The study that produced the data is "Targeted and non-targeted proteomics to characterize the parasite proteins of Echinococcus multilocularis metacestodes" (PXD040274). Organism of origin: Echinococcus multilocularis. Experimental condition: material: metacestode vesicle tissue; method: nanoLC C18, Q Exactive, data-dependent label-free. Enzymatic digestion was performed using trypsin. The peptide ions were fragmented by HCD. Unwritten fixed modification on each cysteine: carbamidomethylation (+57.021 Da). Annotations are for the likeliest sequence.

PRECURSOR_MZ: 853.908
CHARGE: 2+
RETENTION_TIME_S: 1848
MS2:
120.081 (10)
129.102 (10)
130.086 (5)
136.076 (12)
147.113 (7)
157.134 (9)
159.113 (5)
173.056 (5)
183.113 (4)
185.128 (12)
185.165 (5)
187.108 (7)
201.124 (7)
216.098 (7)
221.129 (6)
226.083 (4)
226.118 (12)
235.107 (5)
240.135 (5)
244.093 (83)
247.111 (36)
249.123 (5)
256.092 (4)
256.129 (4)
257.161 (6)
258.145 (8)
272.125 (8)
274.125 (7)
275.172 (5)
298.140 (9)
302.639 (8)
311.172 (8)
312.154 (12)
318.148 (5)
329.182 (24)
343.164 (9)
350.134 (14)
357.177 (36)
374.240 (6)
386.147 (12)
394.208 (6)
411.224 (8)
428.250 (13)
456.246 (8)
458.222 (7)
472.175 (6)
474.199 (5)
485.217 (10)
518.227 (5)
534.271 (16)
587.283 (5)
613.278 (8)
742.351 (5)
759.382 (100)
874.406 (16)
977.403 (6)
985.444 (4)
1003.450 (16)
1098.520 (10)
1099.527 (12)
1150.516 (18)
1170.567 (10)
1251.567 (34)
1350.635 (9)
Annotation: y1 147.113 | y2 275.172 | y3 374.240 | y4 534.271 | y6 759.382 | y7 874.406 | y8 1003.450 | y9 1150.516 | y10 1251.567 | y11 1350.635 | b2 173.056 | b3 244.093 | b4 357.177 | b5 456.246 | y1-18 129.102 | y1-17 130.086 | y2-18 257.161 | y2-17 258.145 | y6-17 742.351 | y8-18 985.444 | b3-18 226.083 | a3 216.098 | a4 329.182 | a5 428.250 | int AL-28 157.134 | int VT-18 183.113 | int AL 185.128 | int VT 201.124 | int TF-28 221.129 | int PQ 226.118 | int TF 249.123 | int PQC 386.147 | int PQCV 485.217 | int PQCVQ 613.278 | imm F 120.081
Candidate peptides: {"GDALVTFEDPQCVQK": "99%"}
Elemental formula: C73H115N19O26S
Share of listed intensity explained: 69%
Backbone bonds with an ion: 12 of 14
Organism: Echinococcus multilocularis
Residues the ladder does not order: G1-D2, P10-Q11